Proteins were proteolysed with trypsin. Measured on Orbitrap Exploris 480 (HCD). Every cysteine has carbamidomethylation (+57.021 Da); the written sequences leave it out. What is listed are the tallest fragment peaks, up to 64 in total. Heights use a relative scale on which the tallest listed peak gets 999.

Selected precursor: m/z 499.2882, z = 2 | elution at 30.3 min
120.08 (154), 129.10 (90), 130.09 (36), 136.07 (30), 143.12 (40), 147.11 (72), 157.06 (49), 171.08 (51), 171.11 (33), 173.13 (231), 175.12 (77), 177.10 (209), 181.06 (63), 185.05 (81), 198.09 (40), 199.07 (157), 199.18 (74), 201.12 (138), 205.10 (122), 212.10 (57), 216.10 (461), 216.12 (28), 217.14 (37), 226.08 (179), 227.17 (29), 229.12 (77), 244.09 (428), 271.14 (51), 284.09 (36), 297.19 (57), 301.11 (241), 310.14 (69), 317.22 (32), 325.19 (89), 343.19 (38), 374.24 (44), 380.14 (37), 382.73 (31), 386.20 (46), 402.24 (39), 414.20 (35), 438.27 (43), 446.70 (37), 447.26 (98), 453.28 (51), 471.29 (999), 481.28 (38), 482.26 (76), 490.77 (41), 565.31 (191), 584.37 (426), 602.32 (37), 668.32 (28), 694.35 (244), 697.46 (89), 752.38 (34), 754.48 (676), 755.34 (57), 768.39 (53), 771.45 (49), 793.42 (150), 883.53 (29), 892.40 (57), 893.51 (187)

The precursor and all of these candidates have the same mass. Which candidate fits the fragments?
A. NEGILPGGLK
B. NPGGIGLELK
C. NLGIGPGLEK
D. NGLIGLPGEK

NEGILPGGLK, labeled A. Matching b and y ions: 11 for A, 3 for B, 2 for C and 2 for D.

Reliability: 99%
Labelled peaks: 471.29 (y5+), 754.48 (y8+), 216.10 (a2+), 244.09 (b2+), 584.37 (y6+), 301.11 (b3+), 226.08 (b2-H2O+), 129.10 (y1-H2O+), 697.46 (y7+), 325.19 (internal LPGG), 199.18 (internal IL-CO), 147.11 (y1+), 212.10 (internal PGG), 386.20 (a4+), 374.24 (y4+), 490.77 (precursor-NH3++), 143.12 (internal GI-CO), 130.09 (y1-NH3+), 284.09 (b3-NH3+), 414.20 (b4+), 171.11 (internal GI), 317.22 (y3+), 227.17 (internal IL), 883.53 (y9+)